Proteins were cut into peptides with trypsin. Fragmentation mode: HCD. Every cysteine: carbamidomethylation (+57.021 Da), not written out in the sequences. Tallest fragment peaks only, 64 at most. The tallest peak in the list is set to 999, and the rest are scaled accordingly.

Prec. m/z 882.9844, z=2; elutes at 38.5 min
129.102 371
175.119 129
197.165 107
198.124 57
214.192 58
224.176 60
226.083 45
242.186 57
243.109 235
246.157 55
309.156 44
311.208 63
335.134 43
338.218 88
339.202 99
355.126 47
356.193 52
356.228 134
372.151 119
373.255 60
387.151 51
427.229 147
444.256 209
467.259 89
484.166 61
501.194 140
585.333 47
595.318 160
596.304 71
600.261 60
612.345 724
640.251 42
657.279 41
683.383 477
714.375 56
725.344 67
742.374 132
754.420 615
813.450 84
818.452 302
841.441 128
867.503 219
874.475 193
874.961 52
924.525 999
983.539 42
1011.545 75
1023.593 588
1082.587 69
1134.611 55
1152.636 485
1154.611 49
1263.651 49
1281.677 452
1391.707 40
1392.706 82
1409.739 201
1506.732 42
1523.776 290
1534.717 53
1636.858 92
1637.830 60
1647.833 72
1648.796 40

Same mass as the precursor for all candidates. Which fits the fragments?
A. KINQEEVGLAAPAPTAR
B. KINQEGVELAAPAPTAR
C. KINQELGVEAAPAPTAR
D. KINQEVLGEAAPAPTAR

Best fit: A
The number of matched b and y ions is 20 for A, 16 for B, 15 for C and 15 for D.

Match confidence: 99%
Fragment ions: y10 = 924.53 | y6 = 612.35 | y8 = 754.42 | y11 = 1023.59 | y12 = 1152.64 | y7 = 683.38 | y13 = 1281.68 | y15 = 1523.78 | int(NQ) = 243.11 | y9 = 867.50 | y4 = 444.26 | y14 = 1409.74 | parent-17(2+) = 874.48 | b5-18 = 595.32 | y4-17 = 427.23 | int(NQEE) = 501.19 | b3 = 356.23 | b6 = 742.37 | y1 = 175.12 | b7 = 841.44 | int(NQE) = 372.15 | b3-17 = 339.20 | y16 = 1636.86 | b4-17 = 467.26 | b3-18 = 338.22 | a7 = 813.45 | y14-17 = 1392.71 | b9 = 1011.55 | b5-17 = 596.30 | b10 = 1082.59 | b6-17 = 725.34 | b2-18 = 224.18 | a2 = 214.19 | b2 = 242.19 | a6 = 714.38 | y2 = 246.16 | int(INQ) = 356.19 | int(QEE) = 387.15